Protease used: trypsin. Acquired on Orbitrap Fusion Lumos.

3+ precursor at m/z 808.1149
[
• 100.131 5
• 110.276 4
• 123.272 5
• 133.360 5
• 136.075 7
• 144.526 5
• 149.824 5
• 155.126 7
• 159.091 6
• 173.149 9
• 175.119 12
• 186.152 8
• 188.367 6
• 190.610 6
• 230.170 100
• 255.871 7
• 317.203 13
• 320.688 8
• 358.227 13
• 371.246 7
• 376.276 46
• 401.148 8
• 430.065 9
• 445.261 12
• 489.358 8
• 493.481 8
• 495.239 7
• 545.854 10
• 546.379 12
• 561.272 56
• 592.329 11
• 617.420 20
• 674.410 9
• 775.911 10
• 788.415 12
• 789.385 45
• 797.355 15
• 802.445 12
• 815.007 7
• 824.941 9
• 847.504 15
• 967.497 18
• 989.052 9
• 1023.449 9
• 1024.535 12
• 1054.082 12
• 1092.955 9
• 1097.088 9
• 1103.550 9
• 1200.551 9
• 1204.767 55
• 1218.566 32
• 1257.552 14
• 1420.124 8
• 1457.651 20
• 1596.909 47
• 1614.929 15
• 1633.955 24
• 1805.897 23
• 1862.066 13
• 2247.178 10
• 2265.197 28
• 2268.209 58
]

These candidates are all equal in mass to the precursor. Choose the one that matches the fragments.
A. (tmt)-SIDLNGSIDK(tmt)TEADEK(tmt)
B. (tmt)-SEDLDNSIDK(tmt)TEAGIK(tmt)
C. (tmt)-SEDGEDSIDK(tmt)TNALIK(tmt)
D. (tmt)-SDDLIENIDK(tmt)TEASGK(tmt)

B
b and y ions matched in the spectrum: 2 for A, 17 for B, 7 for C and 2 for D.

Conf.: 99%
Peak identities: 230.170 -> cleaved tag; 317.203 -> b1; 376.276 -> y1; 489.358 -> y2; 546.379 -> y3; 561.272 -> b3; 617.420 -> y4; 788.415 -> b10(2+); 789.385 -> b5; 802.445 -> p-17(3+); 847.504 -> y6; 967.497 -> b14(2+); 989.052 -> y14(2+); 1103.550 -> b8; 1200.551 -> b9-18; 1204.767 -> y7; 1218.566 -> b9; 1633.955 -> y11; 1805.897 -> b12; 1862.066 -> y13